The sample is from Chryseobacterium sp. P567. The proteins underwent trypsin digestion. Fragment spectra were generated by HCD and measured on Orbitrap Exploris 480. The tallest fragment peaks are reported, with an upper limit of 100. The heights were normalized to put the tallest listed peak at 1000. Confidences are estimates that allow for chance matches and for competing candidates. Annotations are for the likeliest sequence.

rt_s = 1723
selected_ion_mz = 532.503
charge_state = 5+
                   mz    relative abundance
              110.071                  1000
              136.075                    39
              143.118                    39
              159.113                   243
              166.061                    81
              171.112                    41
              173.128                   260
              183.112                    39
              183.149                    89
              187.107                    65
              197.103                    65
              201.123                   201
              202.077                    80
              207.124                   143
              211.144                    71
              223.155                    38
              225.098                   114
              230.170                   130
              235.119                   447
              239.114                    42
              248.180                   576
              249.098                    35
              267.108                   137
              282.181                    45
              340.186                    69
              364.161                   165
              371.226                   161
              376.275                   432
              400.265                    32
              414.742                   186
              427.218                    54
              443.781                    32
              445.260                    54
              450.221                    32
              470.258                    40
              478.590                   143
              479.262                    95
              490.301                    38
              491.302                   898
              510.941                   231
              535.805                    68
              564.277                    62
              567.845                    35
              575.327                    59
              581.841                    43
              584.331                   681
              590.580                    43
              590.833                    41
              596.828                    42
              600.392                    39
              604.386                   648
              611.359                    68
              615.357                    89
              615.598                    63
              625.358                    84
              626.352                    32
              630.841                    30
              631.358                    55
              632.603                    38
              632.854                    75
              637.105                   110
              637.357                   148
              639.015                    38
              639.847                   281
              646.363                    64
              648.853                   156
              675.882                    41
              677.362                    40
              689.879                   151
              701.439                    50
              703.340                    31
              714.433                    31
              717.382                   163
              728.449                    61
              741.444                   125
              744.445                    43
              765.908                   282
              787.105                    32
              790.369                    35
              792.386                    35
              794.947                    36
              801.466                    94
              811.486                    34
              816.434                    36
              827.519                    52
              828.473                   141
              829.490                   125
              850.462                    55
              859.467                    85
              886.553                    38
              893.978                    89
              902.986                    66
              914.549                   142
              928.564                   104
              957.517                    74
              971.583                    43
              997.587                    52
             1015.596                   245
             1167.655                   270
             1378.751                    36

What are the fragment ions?
110.071: Imm-H
143.118: internal-IG-CO
159.113: internal-SV-CO
171.112: internal-IG
173.128: internal-SI-CO
183.112: internal-SI-H2O
183.149: internal-PL-CO
187.107: internal-SV
197.103: internal-SH-CO
201.123: internal-SI
207.124: internal-PH-CO
211.144: internal-PL
225.098: internal-SH
230.170: intact tag
235.119: internal-PH
239.114: internal-HE-CO
249.098: internal-HE-H2O
267.108: internal-HE
340.186: internal-EPL
364.161: internal-PHE
371.226: y4++
376.275: y1+
414.742: y5++
427.218: internal-PLES
470.258: y6-H2O++
478.590: y10+++
479.262: y6++
491.302: y2+
510.941: y11+++
535.805: y7++
564.277: internal-PLESH
575.327: y8-H2O++
584.331: y8++
604.386: y3+
639.015: y15+++
639.847: y9-H2O++
648.853: y9++
677.362: internal-PLESHI
703.340: internal-PHEPLE
717.382: y10++
741.444: y4+
744.445: b5+
765.908: y11++
794.947: b13++
816.434: y12++
828.473: y5+
886.553: a7+
914.549: b7+
957.517: y6+
1167.655: y8+

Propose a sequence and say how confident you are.
(tmt)-ISVQSIGLTPHEPLESHIDK(tmt) - very strong, 98%

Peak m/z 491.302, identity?
m/z 491.302 corresponds to y2+, i.e. the last 2 residues (DK), charge 1+.